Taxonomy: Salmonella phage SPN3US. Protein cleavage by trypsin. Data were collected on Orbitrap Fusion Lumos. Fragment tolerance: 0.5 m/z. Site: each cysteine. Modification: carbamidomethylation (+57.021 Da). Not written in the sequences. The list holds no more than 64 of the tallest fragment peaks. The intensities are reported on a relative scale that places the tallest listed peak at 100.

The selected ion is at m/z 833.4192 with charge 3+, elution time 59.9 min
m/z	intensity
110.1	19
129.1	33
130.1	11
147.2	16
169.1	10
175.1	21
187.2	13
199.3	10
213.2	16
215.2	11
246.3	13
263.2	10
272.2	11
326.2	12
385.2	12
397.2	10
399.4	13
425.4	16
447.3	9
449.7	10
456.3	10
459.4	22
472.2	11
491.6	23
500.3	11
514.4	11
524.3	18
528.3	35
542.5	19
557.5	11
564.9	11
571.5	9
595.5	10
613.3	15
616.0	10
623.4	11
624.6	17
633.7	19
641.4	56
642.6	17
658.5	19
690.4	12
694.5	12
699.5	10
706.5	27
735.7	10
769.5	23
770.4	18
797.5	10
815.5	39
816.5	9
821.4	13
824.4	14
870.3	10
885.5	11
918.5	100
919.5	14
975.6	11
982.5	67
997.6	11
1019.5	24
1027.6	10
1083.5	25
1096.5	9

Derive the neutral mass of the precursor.
The calculation (m/z − 1.00728) × 3 returns 2497.236 Da.

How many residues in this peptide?
The peptide is 21 residues long.

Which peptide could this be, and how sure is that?
  RLEEIKEESSTLTPDM(+15.99)VVYSR: confident, 99%

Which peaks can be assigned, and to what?
129.1: a1, 175.1: y1, 213.2: y3²⁺, 385.2: b6²⁺, 514.4: b8²⁺, 524.3: y4, 528.3: b4, 542.5: y9²⁺, 623.4: y5, 641.4: b5, 699.5: b12-H2O²⁺, 769.5: b6, 770.4: y6, 885.5: y7, 982.5: y8, 1027.6: b8, 1083.5: y9

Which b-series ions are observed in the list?
b4, b5, b6 and b8.